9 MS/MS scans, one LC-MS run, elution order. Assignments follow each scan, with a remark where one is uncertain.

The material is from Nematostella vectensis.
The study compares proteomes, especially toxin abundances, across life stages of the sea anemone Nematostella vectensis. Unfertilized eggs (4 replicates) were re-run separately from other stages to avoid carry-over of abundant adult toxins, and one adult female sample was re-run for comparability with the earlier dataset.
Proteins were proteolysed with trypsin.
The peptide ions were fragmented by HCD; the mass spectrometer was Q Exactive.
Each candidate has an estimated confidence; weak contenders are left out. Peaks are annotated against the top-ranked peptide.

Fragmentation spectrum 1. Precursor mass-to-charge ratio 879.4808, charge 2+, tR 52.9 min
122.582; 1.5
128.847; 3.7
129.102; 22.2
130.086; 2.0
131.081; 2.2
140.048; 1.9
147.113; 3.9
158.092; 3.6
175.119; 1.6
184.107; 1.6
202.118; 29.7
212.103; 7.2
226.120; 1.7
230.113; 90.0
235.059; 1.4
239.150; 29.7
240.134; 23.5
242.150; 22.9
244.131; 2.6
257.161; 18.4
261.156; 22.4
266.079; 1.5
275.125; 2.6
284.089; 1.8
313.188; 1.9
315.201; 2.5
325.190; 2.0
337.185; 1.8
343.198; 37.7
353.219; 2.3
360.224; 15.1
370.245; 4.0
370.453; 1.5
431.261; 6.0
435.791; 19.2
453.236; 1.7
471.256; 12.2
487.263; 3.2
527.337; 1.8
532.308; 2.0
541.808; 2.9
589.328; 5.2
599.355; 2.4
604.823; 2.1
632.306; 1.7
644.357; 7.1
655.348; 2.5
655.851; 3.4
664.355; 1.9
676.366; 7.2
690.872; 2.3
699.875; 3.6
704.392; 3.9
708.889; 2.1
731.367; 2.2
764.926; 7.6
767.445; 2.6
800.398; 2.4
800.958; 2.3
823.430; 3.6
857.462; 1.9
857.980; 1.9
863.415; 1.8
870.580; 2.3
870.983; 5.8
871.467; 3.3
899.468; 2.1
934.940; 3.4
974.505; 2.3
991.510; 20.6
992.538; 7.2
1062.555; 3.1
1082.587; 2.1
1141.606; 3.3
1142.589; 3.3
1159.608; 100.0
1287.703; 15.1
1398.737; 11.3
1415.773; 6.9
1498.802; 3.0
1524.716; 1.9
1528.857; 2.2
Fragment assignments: y1 147.113, y2 261.156, y3 360.224, y4 431.261, y5 532.308, y6 589.328, y7 676.366, y8 823.430, y10 991.510, y11 1062.555, y12 1159.608, y13 1287.703, y13²⁺ 644.357, y14 1415.773, y15 1528.857, y15²⁺ 764.926, b2 230.113, b3 343.198, b4 471.256, b5 599.355, b7 767.445, b10 1082.587, b10²⁺ 541.808, b13²⁺ 664.355, b14 1398.737, b14²⁺ 699.875, y1-H2O 129.102, y1-NH3 130.086, y2-NH3 244.131, y10-H2O²⁺ 487.263, y12-H2O 1141.606, y12-NH3 1142.589, b2-H2O 212.103, b3-H2O 325.190, b12-H2O²⁺ 604.823, b13-H2O²⁺ 655.348, b14-H2O²⁺ 690.872, a1 131.081, a2 202.118, a3 315.201, internal APA 240.134, internal IQ 242.150, internal QK 257.161, internal AIQ 313.188, internal PAPA 337.185, internal IQK 370.245, b13-H2O²⁺ 13C 655.851
Putative IDs:
#1 [+57.0215]-TAIQKPAPAFSGTAVNK 70%

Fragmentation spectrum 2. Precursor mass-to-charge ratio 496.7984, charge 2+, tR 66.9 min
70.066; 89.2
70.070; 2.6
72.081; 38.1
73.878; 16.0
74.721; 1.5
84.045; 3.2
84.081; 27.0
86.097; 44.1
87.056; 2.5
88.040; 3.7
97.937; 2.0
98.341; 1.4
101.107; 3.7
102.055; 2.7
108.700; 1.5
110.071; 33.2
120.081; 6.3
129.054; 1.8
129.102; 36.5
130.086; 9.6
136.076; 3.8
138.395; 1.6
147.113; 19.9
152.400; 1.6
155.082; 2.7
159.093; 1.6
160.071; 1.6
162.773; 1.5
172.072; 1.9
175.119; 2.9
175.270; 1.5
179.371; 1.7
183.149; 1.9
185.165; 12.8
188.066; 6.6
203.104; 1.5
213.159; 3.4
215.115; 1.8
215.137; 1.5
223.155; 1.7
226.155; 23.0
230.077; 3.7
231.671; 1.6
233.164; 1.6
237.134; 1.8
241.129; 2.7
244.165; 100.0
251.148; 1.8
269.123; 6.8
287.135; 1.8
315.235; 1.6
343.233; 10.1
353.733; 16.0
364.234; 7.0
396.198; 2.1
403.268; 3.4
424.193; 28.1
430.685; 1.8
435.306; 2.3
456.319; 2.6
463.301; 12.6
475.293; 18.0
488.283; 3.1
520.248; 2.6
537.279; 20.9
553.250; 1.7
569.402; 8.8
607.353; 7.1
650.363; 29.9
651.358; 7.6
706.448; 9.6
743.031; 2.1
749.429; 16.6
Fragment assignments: y1 147.113, y2 244.165, y3 343.233, y4 456.319, y5 569.402, y6²⁺ 353.733, y7²⁺ 403.268, b2 188.066, b3 287.135, b4 424.193, b5 537.279, b6 650.363, b7 749.429, y1-H2O 129.102, y1-NH3 130.086, y2-H2O 226.155, b3-H2O 269.123, a2 160.071, a4 396.198, precursor-NH3²⁺ 488.283, internal LV-CO 185.165, internal LV 213.159, internal HI-CO 223.155, internal VH 237.134, internal HI 251.148, internal HIL 364.234, internal VHIL 463.301, immonium P 70.066, immonium V 72.081, immonium K-NH3 84.081, immonium L/I 86.097, immonium K 101.107, immonium H 110.071
Putative IDs:
#1 [+43.0058]-GSVHILVPK 80%

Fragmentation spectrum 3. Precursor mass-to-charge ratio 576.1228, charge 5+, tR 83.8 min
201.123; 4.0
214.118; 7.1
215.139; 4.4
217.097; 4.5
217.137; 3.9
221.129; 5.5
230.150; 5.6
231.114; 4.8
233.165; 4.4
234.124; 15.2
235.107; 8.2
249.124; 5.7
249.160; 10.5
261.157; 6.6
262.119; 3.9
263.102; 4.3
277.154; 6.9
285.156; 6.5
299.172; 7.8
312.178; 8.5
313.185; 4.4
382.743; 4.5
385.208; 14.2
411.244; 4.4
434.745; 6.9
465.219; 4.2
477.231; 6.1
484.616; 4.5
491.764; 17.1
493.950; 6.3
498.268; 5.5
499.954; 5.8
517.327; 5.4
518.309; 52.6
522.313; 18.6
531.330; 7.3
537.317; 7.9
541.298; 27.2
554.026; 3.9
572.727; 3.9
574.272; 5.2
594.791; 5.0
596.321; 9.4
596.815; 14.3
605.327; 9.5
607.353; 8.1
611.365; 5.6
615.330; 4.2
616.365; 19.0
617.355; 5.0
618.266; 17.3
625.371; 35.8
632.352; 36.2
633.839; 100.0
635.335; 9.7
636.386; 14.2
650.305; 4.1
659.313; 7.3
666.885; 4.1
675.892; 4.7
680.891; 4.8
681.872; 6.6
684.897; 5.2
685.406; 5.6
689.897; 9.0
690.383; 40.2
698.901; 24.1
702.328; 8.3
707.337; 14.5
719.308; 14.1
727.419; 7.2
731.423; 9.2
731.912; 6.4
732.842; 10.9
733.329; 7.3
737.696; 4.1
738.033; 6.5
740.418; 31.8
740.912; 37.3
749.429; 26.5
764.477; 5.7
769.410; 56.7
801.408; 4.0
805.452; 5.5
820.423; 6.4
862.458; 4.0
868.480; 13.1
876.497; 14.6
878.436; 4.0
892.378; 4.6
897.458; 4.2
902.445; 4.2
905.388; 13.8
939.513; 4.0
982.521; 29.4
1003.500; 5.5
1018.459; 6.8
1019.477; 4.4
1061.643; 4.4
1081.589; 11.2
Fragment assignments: y4 518.309, y5 632.352, y6 769.410, y6²⁺ 385.208, y7 868.480, y7²⁺ 434.745, y8 982.521, y8²⁺ 491.764, y9 1081.589, y9²⁺ 541.298, y10²⁺ 605.327, y11²⁺ 633.839, y12²⁺ 690.383, y13²⁺ 740.912, b2 230.150, b4 537.317, b5 636.386, b6 764.477, b6²⁺ 382.743, b9 1061.643, b9²⁺ 531.330, b11²⁺ 625.371, b12²⁺ 698.901, b13²⁺ 749.429, b13³⁺ 499.954, y5-NH3 615.330, y10-NH3²⁺ 596.815, y12-NH3²⁺ 681.872, b11-H2O²⁺ 616.365, b12-H2O²⁺ 689.897, b13-H2O²⁺ 740.418, internal SI 201.123, internal VN 214.118, internal TL 215.139, internal TF-CO 221.129, internal TF-H2O 231.114, internal TF 249.124, internal GQV 285.156, internal LGQ 299.172, internal KPS 313.185, internal NVHN 465.219
Putative IDs:
#1 TKLH[+57.0215]VKPSISTFTLGQVNVHNPFVR 55%
#2 [+57.0215]-TKLHVKPSISTFTLGQVNVHNPFVR 10%
#3 TK[+57.0215]LHVKPSISTFTLGQVNVHNPFVR 5%
Too few site-determining ions to place the modification firmly.

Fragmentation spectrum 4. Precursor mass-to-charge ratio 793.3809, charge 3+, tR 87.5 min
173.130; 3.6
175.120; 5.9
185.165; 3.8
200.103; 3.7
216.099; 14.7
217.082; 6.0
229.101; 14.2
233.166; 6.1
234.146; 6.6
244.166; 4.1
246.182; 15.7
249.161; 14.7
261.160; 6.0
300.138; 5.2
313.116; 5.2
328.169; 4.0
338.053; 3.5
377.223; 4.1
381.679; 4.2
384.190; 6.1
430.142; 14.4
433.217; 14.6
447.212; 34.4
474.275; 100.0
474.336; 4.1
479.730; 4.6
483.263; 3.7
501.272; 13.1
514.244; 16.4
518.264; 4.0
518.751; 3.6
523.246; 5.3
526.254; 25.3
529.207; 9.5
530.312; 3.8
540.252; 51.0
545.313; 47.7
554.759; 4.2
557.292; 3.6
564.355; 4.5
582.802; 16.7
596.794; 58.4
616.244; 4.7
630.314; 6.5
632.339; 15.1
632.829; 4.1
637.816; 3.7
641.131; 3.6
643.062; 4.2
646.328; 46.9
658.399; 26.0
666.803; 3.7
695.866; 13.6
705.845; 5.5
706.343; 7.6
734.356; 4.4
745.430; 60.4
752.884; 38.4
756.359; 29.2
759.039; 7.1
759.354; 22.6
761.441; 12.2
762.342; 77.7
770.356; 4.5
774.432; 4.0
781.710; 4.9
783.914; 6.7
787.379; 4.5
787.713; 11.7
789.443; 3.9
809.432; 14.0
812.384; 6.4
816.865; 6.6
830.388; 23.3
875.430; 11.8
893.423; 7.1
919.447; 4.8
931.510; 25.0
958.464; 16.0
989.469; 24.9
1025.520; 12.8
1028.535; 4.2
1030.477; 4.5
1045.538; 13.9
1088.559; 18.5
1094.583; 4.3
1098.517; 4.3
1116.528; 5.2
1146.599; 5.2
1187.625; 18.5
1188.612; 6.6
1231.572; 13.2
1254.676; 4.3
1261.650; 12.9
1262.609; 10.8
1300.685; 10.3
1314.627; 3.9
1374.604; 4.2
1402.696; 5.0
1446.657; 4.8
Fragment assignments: y2 246.182, y3 377.223, y4 474.275, y5 545.313, y6 658.399, y7 745.430, y8 931.510, y10 1146.599, b5 501.272, b6 630.314, b7 759.354, b8 830.388, b9 958.464, b9²⁺ 479.730, b10²⁺ 523.246, b11 1116.528, b13²⁺ 666.803, b14 1446.657, b15²⁺ 816.865, y9-NH3 1028.535, b4-H2O 384.190, b5-H2O 483.263, b8-H2O 812.384, b10-H2O²⁺ 514.244, b11-H2O 1098.517, precursor-NH3³⁺ 787.379, internal APM 300.138, internal PMV 328.169, precursor-NH3³⁺ 13C 787.713
Putative IDs:
#1 DGTKVEEAQSADTNWSIAPMVK picked at isotope +1 99%
Bonds covered: 16 of 21; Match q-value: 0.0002

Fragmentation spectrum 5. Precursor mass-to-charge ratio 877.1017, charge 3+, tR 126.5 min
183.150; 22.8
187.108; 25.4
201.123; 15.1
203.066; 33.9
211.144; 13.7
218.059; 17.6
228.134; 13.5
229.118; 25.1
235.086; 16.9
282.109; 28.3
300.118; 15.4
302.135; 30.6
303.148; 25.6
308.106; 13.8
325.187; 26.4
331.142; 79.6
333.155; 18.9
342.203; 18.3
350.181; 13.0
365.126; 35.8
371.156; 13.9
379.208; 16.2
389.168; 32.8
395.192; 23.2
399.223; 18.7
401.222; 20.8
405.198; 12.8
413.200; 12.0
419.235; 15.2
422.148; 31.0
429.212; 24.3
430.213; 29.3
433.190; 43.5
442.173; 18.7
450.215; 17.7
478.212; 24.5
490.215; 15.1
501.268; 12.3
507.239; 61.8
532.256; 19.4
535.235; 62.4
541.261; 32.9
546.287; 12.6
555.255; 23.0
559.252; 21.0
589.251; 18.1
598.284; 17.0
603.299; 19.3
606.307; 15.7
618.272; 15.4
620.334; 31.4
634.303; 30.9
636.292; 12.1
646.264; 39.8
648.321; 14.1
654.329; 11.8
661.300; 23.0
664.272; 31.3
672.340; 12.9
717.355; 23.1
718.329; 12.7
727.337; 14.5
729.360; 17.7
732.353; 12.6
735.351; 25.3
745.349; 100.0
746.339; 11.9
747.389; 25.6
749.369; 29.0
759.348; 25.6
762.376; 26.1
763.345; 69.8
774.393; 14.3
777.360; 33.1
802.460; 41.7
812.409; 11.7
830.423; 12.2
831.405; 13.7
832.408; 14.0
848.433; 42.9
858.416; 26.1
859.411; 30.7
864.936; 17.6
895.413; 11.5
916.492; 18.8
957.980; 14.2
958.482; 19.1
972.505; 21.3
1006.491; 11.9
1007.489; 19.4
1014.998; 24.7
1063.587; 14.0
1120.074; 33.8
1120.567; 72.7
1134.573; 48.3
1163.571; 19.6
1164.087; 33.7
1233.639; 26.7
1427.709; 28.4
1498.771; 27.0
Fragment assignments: y3 379.208, y7 802.460, y8 916.492, y10 1134.573, y11 1233.639, y13 1427.709, y14 1498.771, y16²⁺ 864.936, y17²⁺ 957.980, y18²⁺ 1014.998, y20²⁺ 1120.074, y21²⁺ 1163.571, b2 203.066, b3 302.135, b4 389.168, y18-NH3²⁺ 1006.491, b4-H2O 371.156, y17²⁺ 13C 958.482, y20²⁺ 13C 1120.567
Putative IDs:
#1 SDVSPINWMVAGHVSMNPNVLGFR picked at isotope +2 99%
Bonds covered: 13 of 23; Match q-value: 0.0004

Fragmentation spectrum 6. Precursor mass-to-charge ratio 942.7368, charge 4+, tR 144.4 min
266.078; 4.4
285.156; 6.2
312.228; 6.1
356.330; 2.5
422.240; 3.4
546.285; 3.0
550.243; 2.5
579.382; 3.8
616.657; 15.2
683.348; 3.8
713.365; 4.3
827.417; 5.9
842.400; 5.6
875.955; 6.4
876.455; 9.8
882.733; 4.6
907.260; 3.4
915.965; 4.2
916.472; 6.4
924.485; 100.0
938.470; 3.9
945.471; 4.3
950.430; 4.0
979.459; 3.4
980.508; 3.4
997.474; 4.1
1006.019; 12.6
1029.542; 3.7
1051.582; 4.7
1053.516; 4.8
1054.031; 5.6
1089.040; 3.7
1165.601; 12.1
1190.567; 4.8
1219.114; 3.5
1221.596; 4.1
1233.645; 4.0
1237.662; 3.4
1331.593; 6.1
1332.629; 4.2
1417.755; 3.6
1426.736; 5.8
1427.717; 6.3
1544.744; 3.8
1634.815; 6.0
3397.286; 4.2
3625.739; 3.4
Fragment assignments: y10 1165.601, y12 1426.736, y14²⁺ 827.417, y15²⁺ 875.955, y16²⁺ 924.485, y16³⁺ 616.657, y17²⁺ 1006.019, b3 312.228, b6 579.382, y8-NH3 938.470, y16-NH3²⁺ 915.965, y18-NH3²⁺ 1054.031, internal PPQV 422.240, internal PPQVNF 683.348, y15²⁺ 13C 876.455, y16-NH3²⁺ 13C 916.472
Putative IDs:
#1 IVVPGITAC[+57.0215]IEC[+57.0215]TLDLYPPQVNFPLC[+57.0215]TIAHTPR picked at isotope +2 90%
Bonds covered: 8 of 32; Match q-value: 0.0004

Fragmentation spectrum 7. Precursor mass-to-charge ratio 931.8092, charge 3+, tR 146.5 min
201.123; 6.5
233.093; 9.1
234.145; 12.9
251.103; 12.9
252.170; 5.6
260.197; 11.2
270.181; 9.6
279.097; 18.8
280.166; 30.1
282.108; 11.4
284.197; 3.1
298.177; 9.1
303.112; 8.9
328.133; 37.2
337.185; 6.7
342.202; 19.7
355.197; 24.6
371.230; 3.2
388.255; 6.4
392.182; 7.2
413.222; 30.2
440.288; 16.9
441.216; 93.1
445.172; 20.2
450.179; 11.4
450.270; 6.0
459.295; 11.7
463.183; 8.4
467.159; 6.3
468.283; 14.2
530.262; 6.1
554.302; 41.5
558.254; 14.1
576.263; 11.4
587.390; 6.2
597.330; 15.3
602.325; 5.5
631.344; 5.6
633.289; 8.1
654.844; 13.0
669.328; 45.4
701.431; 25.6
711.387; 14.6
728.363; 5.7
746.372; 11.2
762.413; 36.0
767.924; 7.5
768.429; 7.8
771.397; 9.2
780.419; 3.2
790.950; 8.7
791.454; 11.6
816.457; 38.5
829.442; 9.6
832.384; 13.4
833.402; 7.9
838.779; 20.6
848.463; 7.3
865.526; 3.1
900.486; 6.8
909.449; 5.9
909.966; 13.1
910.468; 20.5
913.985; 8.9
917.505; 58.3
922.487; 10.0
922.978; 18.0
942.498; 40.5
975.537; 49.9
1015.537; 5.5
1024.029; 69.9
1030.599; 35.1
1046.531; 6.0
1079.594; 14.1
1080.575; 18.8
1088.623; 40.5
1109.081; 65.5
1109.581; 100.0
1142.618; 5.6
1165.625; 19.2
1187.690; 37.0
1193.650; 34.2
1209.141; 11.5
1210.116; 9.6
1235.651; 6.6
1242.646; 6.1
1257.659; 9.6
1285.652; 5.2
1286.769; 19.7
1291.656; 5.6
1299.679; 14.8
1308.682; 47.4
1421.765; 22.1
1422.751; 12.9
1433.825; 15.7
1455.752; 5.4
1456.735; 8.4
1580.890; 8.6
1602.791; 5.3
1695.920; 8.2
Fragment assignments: y2 234.145, y7 762.413, y9 975.537, y10 1088.623, y11 1187.690, y12 1286.769, y13 1433.825, y14 1580.890, y14²⁺ 790.950, y15 1695.920, y15²⁺ 848.463, y16²⁺ 913.985, y17²⁺ 942.498, y18²⁺ 1024.029, y19²⁺ 1080.575, y20²⁺ 1109.081, y21²⁺ 1165.625, y22²⁺ 1209.141, y23²⁺ 1257.659, y23³⁺ 838.779, b2 279.097, b4 463.183, b5 576.263, b6 633.289, b7 746.372, b4-H2O 445.172, b5-H2O 558.254, b7-H2O 728.363, a2 251.103, internal VLG 270.181, internal PSI-H2O 280.166, internal IGI 284.197, internal PSI 298.177, internal PSIG 355.197, internal SIGI 371.230, internal FVVL 459.295, internal YGMD 467.159, internal PSIGI 468.283, internal PSIGIY 631.344, y14²⁺ 13C 791.454, y20²⁺ 13C 1109.581
Putative IDs:
#1 YDPSIGIYGMDFFVVLGRPGFNISK picked at isotope +1 99%
Bonds covered: 17 of 24; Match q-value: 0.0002

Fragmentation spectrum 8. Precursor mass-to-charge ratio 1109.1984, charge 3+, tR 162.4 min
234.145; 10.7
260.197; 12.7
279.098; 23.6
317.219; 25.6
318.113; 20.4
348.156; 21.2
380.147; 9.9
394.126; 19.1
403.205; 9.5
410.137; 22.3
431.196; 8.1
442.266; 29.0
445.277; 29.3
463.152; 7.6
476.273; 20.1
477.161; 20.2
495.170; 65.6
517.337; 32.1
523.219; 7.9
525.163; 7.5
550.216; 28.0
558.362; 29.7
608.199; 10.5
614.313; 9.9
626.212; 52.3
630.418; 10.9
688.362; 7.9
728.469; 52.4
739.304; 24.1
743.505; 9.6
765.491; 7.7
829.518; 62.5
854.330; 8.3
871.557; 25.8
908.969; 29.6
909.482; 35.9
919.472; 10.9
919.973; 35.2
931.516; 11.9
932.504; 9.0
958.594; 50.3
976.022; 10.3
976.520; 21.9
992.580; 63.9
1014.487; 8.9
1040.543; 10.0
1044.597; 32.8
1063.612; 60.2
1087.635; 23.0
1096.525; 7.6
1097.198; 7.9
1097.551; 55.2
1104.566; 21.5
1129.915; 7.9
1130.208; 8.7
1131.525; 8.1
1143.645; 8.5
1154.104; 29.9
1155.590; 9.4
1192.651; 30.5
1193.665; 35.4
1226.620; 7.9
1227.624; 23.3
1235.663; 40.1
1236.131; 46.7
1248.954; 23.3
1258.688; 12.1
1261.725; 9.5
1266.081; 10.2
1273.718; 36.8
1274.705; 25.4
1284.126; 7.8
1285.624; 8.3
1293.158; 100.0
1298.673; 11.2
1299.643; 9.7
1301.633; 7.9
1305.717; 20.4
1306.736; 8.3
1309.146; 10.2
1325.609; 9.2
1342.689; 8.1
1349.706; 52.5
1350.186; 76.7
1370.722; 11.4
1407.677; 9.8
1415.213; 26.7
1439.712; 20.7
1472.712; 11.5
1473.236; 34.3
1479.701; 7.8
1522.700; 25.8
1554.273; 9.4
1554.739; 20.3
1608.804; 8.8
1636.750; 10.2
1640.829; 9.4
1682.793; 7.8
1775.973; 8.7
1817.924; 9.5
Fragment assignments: y2 260.197, y3 317.219, y4 445.277, y5 558.362, y7 728.469, y8 829.518, y9 992.580, y10 1063.612, y11 1192.651, y12 1305.717, y16²⁺ 919.472, y17²⁺ 976.022, y18²⁺ 1040.543, y19²⁺ 1097.551, y20²⁺ 1154.104, y22²⁺ 1293.158, y23²⁺ 1349.706, y24²⁺ 1415.213, y25²⁺ 1472.712, y26²⁺ 1554.273, b3 380.147, b4 495.170, b5 626.212, b6 739.304, b7 854.330, y21-H2O²⁺ 1226.620, y22-H2O²⁺ 1284.126, b4-H2O 477.161, b5-H2O 608.199, internal DY 279.098, internal DYD 394.126, internal YDM 410.137, internal YDMI 523.219, internal DYDM 525.163, y16²⁺ 13C 919.973, y17²⁺ 13C 976.520, y11 13C 1193.665
Putative IDs:
#1 TDYDMIDYLNELRESC[+57.0215]LEAYTGIIQGLK picked at isotope +2 99%
Bonds covered: 21 of 27; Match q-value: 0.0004

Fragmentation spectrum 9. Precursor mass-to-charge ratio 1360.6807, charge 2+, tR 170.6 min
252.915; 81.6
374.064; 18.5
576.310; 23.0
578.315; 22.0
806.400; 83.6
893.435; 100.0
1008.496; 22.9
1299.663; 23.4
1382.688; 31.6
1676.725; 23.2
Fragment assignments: y7 806.400, y8 893.435, b5 576.310
Putative IDs:
#1 VSFLEIYNEELFDLLSPNFETAK picked at isotope +2 55%
#2 VSFLEIYN[+0.9840]EELFDLLSPNFETAK picked at isotope +1 5%
The extra dalton could be deamidation or an isotope peak.